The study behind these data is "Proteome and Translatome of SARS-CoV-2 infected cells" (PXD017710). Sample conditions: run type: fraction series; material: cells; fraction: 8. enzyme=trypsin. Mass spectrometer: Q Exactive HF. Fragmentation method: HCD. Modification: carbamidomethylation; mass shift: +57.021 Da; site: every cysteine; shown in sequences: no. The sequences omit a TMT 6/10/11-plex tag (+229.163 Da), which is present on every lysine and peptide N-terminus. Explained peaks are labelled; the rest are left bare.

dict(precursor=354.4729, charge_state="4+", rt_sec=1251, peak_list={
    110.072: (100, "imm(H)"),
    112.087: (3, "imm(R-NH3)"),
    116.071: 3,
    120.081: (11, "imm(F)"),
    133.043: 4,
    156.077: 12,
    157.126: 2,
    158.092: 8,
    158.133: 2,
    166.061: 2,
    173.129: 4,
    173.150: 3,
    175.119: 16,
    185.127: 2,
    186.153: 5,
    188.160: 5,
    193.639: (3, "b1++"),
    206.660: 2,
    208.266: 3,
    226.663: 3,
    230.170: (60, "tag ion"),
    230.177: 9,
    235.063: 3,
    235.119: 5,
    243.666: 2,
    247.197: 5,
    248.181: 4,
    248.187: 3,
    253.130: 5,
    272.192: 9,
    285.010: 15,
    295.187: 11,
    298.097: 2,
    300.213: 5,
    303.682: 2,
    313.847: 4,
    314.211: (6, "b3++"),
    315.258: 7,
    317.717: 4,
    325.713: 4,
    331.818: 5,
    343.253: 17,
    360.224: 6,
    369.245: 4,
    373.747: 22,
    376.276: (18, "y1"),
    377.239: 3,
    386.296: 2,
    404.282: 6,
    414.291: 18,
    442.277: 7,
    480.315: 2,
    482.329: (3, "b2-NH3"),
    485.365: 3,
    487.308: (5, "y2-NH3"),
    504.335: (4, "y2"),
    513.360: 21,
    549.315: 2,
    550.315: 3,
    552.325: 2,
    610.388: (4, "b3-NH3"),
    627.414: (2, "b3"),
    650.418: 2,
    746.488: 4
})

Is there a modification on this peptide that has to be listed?
Modifications to report: none.

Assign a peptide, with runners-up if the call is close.
- RLQFHQK, 0.95

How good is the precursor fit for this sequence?
Calculated m/z 354.4725 implies an error of +1.0 ppm.

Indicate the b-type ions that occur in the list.
b1 and b3.

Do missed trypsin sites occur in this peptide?
Cleavage did not occur after R1; the total is 1.

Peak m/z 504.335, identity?
m/z 504.335 is identified as y2, representing the last 2 residues (QK), charge 1+.